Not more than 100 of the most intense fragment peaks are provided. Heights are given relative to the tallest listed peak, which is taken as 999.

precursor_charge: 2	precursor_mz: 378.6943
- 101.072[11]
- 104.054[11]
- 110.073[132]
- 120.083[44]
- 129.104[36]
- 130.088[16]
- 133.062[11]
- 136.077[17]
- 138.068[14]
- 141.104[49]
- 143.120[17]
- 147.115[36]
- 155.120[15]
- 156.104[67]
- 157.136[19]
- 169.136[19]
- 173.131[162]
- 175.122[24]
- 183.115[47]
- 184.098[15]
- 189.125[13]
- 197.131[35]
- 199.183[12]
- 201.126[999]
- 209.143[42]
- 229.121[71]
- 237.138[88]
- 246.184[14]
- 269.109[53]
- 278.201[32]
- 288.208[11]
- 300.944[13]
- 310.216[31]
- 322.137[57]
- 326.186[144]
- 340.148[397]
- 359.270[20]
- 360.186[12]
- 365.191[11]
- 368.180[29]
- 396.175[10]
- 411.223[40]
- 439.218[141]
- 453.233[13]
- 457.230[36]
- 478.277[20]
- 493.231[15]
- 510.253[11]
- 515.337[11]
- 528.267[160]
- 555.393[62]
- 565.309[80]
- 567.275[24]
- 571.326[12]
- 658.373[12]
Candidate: DIAMHVA
Estimated probability: 90%
Intensity explained: 67%
Bond coverage: 4 of 6
Fragment matches: 104.054 imm. M, 110.073 imm. H, 189.125 y2+, 201.126 a2+, 209.143 int. HV-CO, 229.121 b2+, 237.138 int. HV, 269.109 int. MH, 326.186 y3+, 340.148 int. AMH, 368.180 int. MHV, 439.218 y4-H2O+, 453.233 int. IAMH, 457.230 y4+, 528.267 y5+

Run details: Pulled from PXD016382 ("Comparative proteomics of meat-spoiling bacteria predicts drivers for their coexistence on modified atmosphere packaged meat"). Sample conditions: material: bacterial cells; medium: meat simulation medium; time: exponential growth phase. The proteins had been digested by trypsin. The instrument was Q Exactive HF-X, and the fragmentation method was HCD.